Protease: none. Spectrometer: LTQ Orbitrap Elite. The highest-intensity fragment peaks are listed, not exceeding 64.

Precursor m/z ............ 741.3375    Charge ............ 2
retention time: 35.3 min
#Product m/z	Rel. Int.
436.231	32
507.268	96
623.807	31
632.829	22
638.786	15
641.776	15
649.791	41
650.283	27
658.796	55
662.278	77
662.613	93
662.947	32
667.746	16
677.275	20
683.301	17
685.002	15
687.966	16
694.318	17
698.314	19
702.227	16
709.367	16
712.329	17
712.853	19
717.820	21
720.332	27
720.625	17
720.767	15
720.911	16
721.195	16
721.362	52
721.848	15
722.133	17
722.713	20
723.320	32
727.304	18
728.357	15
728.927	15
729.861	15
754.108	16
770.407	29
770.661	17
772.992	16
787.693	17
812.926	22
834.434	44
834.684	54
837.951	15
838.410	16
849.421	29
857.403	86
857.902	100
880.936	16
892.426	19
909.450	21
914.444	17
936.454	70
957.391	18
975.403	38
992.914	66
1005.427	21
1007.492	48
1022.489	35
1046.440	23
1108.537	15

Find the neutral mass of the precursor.
That works out to 1480.660 Da: (m/z − 1.00728) × 2.

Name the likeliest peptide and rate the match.
GNDSTASQDVANRF
Conf.: very high, 99%

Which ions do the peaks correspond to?
507.268 y4 | 936.454 y8 | 658.796 b13^2 | 721.362 y6 | 1007.492 y9 | 649.791 b13-H2O^2 | 975.403 b10 | 436.231 y3 | 849.421 y7 | 650.283 b13-NH3^2 | 1046.440 b11 | 957.391 b10-H2O | 1108.537 y10

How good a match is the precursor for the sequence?
The expected m/z is 741.3344, making the error +4.2 ppm.

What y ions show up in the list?
y3, y4, y6, y7, y8, y9 and y10.

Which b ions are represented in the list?
b10, b11 and b13.

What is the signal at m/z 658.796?
m/z 658.796 is due to b13^2, that is, the first 13 residues (GNDSTASQDVANR), charge 2+.